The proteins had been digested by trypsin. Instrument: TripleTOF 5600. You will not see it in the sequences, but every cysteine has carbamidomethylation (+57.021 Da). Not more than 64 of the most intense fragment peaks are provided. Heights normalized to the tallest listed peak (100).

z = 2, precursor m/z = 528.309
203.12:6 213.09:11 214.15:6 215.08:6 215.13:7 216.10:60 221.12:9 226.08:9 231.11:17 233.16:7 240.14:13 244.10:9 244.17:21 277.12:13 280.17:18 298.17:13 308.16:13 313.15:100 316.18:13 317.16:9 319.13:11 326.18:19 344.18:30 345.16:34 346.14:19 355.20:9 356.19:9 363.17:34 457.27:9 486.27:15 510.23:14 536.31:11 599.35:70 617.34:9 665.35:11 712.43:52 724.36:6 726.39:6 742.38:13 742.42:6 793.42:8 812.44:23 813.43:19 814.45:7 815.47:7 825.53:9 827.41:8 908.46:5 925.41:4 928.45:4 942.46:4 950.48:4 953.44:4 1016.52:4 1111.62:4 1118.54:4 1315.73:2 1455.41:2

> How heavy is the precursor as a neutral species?
A neutral mass of 1054.603 Da follows from (m/z − 1.00728) × 2.

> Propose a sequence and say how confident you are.
[Acetyl]-STLLINQPK
Estimated probability: 0.99

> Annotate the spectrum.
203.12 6 none
213.09 11 b2-H2O
214.15 6 none
215.08 6 none
215.13 7 none
216.10 60 none
221.12 9 none
226.08 9 none
231.11 17 none
233.16 7 none
240.14 13 none
244.10 9 none
244.17 21 y2
277.12 13 none
280.17 18 none
298.17 13 none
308.16 13 none
313.15 100 none
316.18 13 a3
317.16 9 none
319.13 11 none
326.18 19 none
344.18 30 b3
345.16 34 none
346.14 19 none
355.20 9 y3-NH3
356.19 9 none
363.17 34 none
457.27 9 b4
486.27 15 y4
510.23 14 none
536.31 11 none
599.35 70 y5
617.34 9 none
665.35 11 none
712.43 52 y6
724.36 6 none
726.39 6 none
742.38 13 none
742.42 6 none
793.42 8 none
812.44 23 b7
813.43 19 none
814.45 7 none
815.47 7 none
825.53 9 y7
827.41 8 none
908.46 5 none
925.41 4 none
928.45 4 none
942.46 4 none
950.48 4 none
953.44 4 none
1016.52 4 none
1111.62 4 none
1118.54 4 none
1315.73 2 none
1455.41 2 none

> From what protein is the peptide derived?
Alpha-aminoadipic semialdehyde dehydrogenase (A0A8C7W4D8), residues 65 to 73 (shared; other genes: 10).